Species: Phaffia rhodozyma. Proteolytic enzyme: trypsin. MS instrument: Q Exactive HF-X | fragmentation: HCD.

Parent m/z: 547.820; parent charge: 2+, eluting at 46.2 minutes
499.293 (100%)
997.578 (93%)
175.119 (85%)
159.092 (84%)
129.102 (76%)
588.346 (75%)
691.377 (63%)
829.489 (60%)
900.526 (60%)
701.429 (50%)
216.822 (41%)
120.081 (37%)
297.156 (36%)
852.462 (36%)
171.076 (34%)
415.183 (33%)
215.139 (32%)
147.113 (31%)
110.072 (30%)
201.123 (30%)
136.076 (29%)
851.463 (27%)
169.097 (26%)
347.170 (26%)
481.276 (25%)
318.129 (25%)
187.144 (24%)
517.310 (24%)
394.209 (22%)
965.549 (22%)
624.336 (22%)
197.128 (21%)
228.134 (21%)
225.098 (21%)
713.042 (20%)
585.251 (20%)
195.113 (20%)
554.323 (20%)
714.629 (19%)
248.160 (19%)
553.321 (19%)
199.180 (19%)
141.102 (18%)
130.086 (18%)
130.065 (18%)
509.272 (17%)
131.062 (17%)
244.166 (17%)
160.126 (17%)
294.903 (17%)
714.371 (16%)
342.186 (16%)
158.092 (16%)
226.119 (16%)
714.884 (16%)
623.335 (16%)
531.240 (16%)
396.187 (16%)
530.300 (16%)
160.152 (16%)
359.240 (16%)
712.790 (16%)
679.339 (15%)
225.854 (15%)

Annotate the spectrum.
[(175.12, "y1 +R"), (517.31, "y4 +QTL"), (588.35, "y5 +A"), (701.43, "y6 +L"), (829.49, "y7 +Q"), (900.53, "y8 +A"), (997.58, "y9 +P"), (499.29, "y9++"), (195.11, "b2 +PP"), (394.21, "b4 +AQ"), (158.09, "y1-NH3"), (297.16, "int(PAQ)"), (481.28, "int(PAQLA)")]

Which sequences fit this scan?
PPAQLAQTLR
Match confidence: 0.99
Other candidates: -